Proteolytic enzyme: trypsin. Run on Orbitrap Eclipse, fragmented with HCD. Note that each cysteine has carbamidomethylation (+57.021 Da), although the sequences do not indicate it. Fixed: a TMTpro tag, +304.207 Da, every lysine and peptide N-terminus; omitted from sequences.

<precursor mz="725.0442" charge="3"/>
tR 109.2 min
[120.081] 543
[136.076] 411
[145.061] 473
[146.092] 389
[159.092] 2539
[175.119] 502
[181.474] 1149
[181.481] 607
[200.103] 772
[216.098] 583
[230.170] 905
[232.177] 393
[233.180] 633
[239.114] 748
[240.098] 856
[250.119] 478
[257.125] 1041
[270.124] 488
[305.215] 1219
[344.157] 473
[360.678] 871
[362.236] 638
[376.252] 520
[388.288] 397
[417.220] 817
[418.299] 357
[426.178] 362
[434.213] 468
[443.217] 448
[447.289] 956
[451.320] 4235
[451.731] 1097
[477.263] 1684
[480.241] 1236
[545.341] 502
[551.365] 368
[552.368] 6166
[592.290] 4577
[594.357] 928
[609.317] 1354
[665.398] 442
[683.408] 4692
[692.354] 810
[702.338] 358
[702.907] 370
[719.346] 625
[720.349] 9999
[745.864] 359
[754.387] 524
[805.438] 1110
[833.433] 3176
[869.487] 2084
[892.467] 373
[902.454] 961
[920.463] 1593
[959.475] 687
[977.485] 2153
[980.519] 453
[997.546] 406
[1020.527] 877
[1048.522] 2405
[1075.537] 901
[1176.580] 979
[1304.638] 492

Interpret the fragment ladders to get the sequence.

The precursor is at m/z 725.0442, its charge is 3+, and its neutral mass is 2172.111 Da.

The y-ion series, read from the C-terminus, with a start of 19.018 (water plus a proton):
y1 451.320: +432.302 = K(+304.21)
y2 552.368: +101.048 = T
y3 683.408: +131.040 = M
y4 869.487: +186.079 = W
y5 997.546: +128.059 = Q
From the final y ion to the full peptide (MH+): 1175.57 = an unassigned stretch

b ladder, read from the N-terminal end, beginning with a proton (1.007):
b1 362.236: +361.229 = G with the terminal +304.21
b2 477.263: +115.027 = D
b3 592.290: +115.027 = D
b4 720.349: +128.059 = Q
b5 833.433: +113.084 = L/I
b6 920.463: +87.030 = S
b7 977.485: +57.022 = G
b8 1048.522: +71.037 = A
b9 1176.580: +128.058 = Q
b10 1304.638: +128.058 = Q

So the match is GDDQLSGAQQWMTK, and its mass works out to 2172.113 Da. Caveat: nothing in these steps tells L from I.

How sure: confident
Identified fragments:
* 720.349 = b4
* 552.368 = y2
* 683.408 = y3
* 592.290 = b3
* 451.320 = y1
* 833.433 = b5
* 159.092 = imm. W
* 1048.522 = b8
* 977.485 = b7
* 869.487 = y4
* 477.263 = b2
* 920.463 = b6
* 305.215 = tag ion
* 805.438 = a5
* 257.125 = internal QQ
* 1176.580 = b9
* 902.454 = b6-H2O
* 1020.527 = a8
* 692.354 = a4
* 200.103 = internal AQ
* 959.475 = b7-H2O
* 362.236 = b1
* 216.098 = internal SGA
* 1304.638 = b10
* 145.061 = internal SG
* 344.157 = internal SGAQ
* 980.519 = y5-NH3
* 665.398 = y3-H2O
* 997.546 = y5
* 892.467 = a6
* 702.338 = b4-H2O